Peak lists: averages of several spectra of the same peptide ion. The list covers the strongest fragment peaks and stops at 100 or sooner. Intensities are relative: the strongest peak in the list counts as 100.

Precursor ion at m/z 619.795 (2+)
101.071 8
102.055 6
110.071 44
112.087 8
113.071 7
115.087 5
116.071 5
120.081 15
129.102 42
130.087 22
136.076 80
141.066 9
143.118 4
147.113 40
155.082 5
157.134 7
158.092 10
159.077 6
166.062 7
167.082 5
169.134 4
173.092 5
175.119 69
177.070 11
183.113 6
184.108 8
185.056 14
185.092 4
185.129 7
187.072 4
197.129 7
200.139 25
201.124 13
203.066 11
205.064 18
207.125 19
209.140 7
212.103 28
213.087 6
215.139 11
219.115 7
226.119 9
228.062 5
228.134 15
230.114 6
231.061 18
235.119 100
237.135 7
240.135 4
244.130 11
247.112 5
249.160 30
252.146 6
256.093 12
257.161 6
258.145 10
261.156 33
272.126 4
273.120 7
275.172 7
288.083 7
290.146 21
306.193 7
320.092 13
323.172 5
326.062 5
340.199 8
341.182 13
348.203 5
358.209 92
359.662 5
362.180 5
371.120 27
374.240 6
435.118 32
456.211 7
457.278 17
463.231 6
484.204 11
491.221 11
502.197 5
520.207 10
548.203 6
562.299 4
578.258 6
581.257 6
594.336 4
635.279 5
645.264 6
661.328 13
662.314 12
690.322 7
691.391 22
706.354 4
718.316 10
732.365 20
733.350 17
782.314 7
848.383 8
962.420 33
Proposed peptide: M[Oxidation]GDDIPHVPNK (secure)
Mods: oxidation on M1
Chemical formula: C52H83N15O18S
Calculated monoisotopic mass: 1237.5761 Da
Bonds covered: 9 of 10
Organism: Escherichia coli
Residues the ladder does not order: M1-G2
Peak assignments:
- 110.071: Imm-H
- 129.102: y1-H2O
- 130.087: y1-NH3
- 141.066: b2-CH4SO
- 147.113: y1
- 177.070: a2
- 205.064: b2
- 244.130: y2-NH3
- 256.093: b3-CH4SO
- 261.156: y2
- 288.083: int. GDD
- 320.092: b3
- 340.199: y3-H2O
- 341.182: y3-NH3
- 348.203: int. IPH
- 358.209: y3
- 371.120: b4-CH4SO
- 435.118: b4
- 457.278: y4
- 463.231: int. DIPH
- 484.204: b5-CH4SO
- 520.207: a5
- 548.203: b5
- 581.257: b6-CH4SO
- 594.336: y5
- 691.391: y6
- 718.316: b7-CH4SO
- 782.314: b7

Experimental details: The material is from Escherichia coli. Fragmentation used: HCD.